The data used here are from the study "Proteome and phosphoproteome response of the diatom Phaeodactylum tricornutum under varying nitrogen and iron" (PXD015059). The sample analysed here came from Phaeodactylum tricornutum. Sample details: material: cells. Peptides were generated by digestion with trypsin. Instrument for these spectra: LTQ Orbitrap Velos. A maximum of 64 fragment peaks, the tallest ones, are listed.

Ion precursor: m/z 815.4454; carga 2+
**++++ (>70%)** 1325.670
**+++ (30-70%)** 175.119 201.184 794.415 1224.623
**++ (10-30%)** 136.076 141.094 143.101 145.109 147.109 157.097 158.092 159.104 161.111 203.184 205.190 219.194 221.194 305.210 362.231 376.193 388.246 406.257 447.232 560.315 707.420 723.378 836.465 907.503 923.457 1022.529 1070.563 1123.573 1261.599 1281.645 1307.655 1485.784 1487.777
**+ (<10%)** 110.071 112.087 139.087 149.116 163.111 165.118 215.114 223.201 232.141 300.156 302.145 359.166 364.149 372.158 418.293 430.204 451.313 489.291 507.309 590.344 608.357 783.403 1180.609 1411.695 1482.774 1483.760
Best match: (+304.21)-TTTVEAYIAGSGR
Confidence: very high, 99%
Runners-up: none close
Formula: C63[13C]7H116N19[15N]O24 | Calculated monoisotopic mass: 1628.8677 Da | Precursor error: +5.3 ppm | Bonds covered: 11 of 12 | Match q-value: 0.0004 | From protein: proline--tRNA ligase (PTTT1_LOCUS33658, A0A8J9SD22) | Observed mass: 1628.876 Da | Stretches of unproven order: G10-S11
Identified fragments:
y8	794.415
y1	175.119
y12	1224.623
y9	923.457
Y immonium	136.076
y11	1123.573
b1	406.257
y10	1022.529
y5	447.232
tag ion	305.210
b5	836.465
b6	907.503
y1-17	158.092
y7	723.378
y4	376.193
b7	1070.563
y6	560.315
b4	707.420
R-17 immonium	112.087
y5-17	430.204
b3	608.357
y4-17	359.166
b3-18	590.344
y2-17	215.114
y2	232.141
b2	507.309
EAY internal	364.149
VEA internal	300.156
y3-17	302.145
b2-18	489.291